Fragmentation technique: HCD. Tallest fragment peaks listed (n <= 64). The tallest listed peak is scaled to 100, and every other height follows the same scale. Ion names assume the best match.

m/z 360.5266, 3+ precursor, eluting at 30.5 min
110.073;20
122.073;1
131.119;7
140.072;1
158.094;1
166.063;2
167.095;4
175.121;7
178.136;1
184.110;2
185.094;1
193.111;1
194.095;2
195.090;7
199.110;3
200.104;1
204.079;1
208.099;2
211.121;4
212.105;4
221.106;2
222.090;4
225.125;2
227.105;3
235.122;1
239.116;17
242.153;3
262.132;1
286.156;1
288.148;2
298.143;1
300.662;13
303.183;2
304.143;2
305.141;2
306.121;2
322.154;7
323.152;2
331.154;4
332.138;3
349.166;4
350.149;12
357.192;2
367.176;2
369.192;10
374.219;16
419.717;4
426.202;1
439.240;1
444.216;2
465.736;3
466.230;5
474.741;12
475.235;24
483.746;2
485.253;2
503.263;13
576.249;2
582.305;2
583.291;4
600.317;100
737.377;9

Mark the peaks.
110.073 Imm-H, 158.094 y1-NH3, 175.121 y1, 199.110 internal PE-CO, 200.104 internal AQ, 211.121 internal TH-CO, 221.106 internal TH-H2O, 225.125 b2-NH3, 227.105 internal PE, 235.122 internal HP, 239.116 internal TH, 242.153 b2, 286.156 y2-NH3, 298.143 internal PEA, 300.662 y5 2+, 303.183 y2, 349.166 internal QTH-H2O, 357.192 y3-NH3, 367.176 internal QTH, 369.192 y6 2+, 374.219 y3, 419.717 y7 2+, 426.202 internal PEAQ, 474.741 y8-H2O 2+, 475.235 y8-NH3 2+, 483.746 y8 2+, 485.253 y4-H2O, 503.263 y4, 582.305 y5-H2O, 583.291 y5-NH3, 600.317 y5, 737.377 y6

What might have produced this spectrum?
{"LQTHPEAQR": 0.99}

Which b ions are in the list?
b2.